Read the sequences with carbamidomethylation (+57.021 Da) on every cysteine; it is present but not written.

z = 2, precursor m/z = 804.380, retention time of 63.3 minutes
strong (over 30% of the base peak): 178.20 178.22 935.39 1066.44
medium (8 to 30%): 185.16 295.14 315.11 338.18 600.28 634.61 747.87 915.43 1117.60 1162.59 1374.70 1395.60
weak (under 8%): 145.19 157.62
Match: VLSK[+114.0429]MGYDFDYR (90%)
Mods: a diglycine remnant of ubiquitin on K4 | Elemental formula: C72H106N18O22S | Monoisotopic mass: 1606.7450 Da | Matched intensity: 40% | Cleavages seen: 5 of 11 | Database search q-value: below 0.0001 | Source protein: Adenylate cyclase type 9 (ADCY9, O60503) | Order not fixed by the main ion series: V1-L2, S3-K4, G6-D8, F9-D10, Y11-R12
Interpreted peaks: {"a2": 185.16, "y2": 338.18, "y4": 600.28, "y7": 935.39, "y8": 1066.44, "y10": 1395.60}

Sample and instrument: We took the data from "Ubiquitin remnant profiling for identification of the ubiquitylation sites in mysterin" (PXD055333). The sample derives from Homo sapiens. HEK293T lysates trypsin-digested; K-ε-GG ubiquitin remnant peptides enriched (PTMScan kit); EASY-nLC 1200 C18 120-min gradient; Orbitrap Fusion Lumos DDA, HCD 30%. The sample: strain: HEK293T; material: cells; extract: K-ε-GG ubiquitin remnant peptide enrichment. The peptides result from digestion with trypsin. Instrument: Orbitrap Fusion Lumos, HCD.